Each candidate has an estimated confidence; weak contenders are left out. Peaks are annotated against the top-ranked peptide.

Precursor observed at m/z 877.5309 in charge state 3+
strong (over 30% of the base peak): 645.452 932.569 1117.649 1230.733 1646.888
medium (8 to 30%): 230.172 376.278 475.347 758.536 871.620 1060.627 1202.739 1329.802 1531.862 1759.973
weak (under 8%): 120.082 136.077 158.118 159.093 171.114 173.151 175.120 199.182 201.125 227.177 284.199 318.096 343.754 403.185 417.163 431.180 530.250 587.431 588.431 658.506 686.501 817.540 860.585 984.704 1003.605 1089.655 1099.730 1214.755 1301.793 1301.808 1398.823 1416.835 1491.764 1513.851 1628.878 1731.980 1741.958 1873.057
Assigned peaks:
* 171.11 = int. GL
* 199.18 = int. II-CO
* 227.18 = int. II
* 230.17 = whole tag
* 284.20 = int. IIG
* 318.10 = int. SDD
* 343.75 = b2++
* 376.28 = y1
* 417.16 = int. VSDD
* 431.18 = int. SDDI
* 475.35 = y2
* 587.43 = b1
* 588.43 = y3
* 645.45 = y4
* 658.51 = a2
* 686.50 = b2
* 758.54 = y5
* 817.54 = b3
* 871.62 = y6
* 932.57 = b4
* 984.70 = y7
* 1003.61 = b5
* 1060.63 = b6
* 1089.66 = a7
* 1099.73 = y8
* 1117.65 = b7
* 1202.74 = a8
* 1214.76 = y9
* 1230.73 = b8
* 1301.79 = y10
* 1301.81 = a9
* 1329.80 = b9
* 1398.82 = b10-H2O
* 1416.84 = b10
* 1513.85 = b11-H2O
* 1531.86 = b11
* 1628.88 = b12-H2O
* 1646.89 = b12
* 1731.98 = a13
* 1741.96 = b13-H2O
* 1759.97 = b13
* 1873.06 = b14
Candidate: [TMT6plex]-K[TMT6plex]VMDAGGLVSDDIIIGLVK[TMT6plex]
Certainty: secure
Calculated monoisotopic mass: 2629.5697 Da | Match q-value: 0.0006 | Species: Cupriavidus necator | Order not fixed by the main ion series: none

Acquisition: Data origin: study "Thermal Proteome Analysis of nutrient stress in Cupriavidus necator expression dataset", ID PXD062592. The sample derives from Cupriavidus necator H16. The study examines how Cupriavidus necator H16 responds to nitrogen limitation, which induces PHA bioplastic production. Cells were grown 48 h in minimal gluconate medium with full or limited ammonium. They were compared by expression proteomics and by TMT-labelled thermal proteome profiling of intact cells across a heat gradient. The peptides come from proteins digested with trypsin. Data were collected on Q Exactive. Charge deconvolution was applied to those fragments whose charge was readable.